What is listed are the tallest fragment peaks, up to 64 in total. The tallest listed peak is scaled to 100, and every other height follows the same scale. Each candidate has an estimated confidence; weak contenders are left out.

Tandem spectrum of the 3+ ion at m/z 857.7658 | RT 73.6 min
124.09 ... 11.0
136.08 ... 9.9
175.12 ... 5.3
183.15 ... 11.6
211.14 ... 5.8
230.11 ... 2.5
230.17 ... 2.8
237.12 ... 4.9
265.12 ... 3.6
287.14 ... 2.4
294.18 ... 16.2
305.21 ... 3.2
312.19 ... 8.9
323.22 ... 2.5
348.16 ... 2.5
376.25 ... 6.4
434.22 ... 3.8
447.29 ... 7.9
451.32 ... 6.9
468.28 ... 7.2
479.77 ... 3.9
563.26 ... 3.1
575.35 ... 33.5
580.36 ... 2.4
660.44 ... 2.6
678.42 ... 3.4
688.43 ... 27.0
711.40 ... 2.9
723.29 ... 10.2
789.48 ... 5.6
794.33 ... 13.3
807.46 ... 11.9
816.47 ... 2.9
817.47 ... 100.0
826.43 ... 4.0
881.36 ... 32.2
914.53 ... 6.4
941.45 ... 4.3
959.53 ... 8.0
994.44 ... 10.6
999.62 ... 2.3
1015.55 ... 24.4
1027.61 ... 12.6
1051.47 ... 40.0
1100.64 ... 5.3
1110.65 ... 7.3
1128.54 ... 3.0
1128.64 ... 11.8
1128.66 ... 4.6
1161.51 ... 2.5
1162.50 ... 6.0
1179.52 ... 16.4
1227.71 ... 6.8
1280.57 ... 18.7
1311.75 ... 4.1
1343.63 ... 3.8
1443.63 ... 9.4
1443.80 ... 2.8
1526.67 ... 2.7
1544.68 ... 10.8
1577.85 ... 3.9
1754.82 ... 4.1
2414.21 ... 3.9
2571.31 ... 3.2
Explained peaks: y1 +R 175.12 | y3 +QM 434.22 | y4 +E 563.26 | y5 +C(cam) 723.29 | y6 +A 794.33 | y7 +S 881.36 | y8 +L 994.44 | y9 +G 1051.47 | y10 +Q 1179.52 | y11 +T 1280.57 | y12 +Y 1443.63 | y13 +T 1544.68 | y15 +PI 1754.82 | b1 +(tmtpro)-A 376.25 | b2 +A 447.29 | b3 +Q 575.35 | b4 +L 688.43 | b5 +E 817.47 | b6 +P 914.53 | b7 +I 1027.61 | b8 +T 1128.66 | b12 1577.85 | y10-H2O 1161.51 | y10-NH3 1162.50 | y13-H2O 1526.67 | b8-H2O 1110.65 | a4 660.44 | a5 789.48 | a7 999.62 | int(PI-CO) 183.15 | int(PI) 211.14 | int(TQ) 230.11 | int(TY-CO) 237.12 | int(TY) 265.12 | int(TQG) 287.14 | int(PIT-H2O) 294.18 | int(PIT) 312.19 | imm(Y) 136.08 | cleaved tag 305.21
Likeliest peptide: (tmtpro)-AAQLEPITYTQGLSAC(cam)EQMR (confident)
Formula: C103[13C]7H180N28[15N]2O36S2 | Share of listed intensity explained: 77% | Cleavages seen: 18 of 19 | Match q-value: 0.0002 | Source protein: RCG21806 (Rhof, A6J167) | Position in protein: 147-166 | Taxon: Rattus norvegicus | Measured neutral mass: 2570.276 Da | Residues the ladder does not order: Q18-M19

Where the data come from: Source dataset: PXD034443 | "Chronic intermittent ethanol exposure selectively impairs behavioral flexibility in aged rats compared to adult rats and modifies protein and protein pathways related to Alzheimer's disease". The analysed material came from Rattus norvegicus. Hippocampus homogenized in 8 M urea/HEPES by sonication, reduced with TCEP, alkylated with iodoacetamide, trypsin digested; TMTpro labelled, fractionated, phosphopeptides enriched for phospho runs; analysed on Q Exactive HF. Conditions of this sample: material: hippocampus; time: young adult (8 weeks old at start); tmt mix: ethanol gavage and water gavage rats; fraction: 23. Digestion of the proteins employed trypsin. The spectra were recorded on Q Exactive HF.